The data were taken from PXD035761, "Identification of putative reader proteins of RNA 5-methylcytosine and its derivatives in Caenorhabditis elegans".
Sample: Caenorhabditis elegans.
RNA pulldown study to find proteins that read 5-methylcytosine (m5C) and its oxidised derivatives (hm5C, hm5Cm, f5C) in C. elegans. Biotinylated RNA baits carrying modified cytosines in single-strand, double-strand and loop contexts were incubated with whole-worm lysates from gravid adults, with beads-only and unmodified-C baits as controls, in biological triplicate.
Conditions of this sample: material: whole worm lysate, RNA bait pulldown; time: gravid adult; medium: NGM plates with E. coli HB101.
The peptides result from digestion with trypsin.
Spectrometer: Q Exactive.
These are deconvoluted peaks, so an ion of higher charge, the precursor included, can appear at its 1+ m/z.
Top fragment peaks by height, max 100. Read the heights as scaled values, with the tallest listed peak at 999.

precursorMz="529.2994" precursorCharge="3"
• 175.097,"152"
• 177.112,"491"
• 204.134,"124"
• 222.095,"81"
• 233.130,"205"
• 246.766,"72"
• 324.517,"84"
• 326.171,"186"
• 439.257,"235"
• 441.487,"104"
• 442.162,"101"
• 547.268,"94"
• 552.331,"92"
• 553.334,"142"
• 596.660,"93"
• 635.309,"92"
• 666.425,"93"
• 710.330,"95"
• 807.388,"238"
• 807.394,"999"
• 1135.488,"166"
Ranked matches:
  KVPLDLLPYLDDGK | very likely
Modified residues: none; Chemical formula: C74H120N16O22; Calculated mass: 1584.8763 Da; Share of listed intensity explained: 20%; Backbone bonds with an ion: 6 of 13; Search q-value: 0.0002; Taxon: Caenorhabditis elegans; Measured neutral mass: 1584.876 Da; Order not fixed by the main ion series: K1-D5, L10-D12, G13-K14
Matched peaks:
204.13,y2
547.27,y5
553.33,b5
666.43,b6
710.33,y6
807.39,y7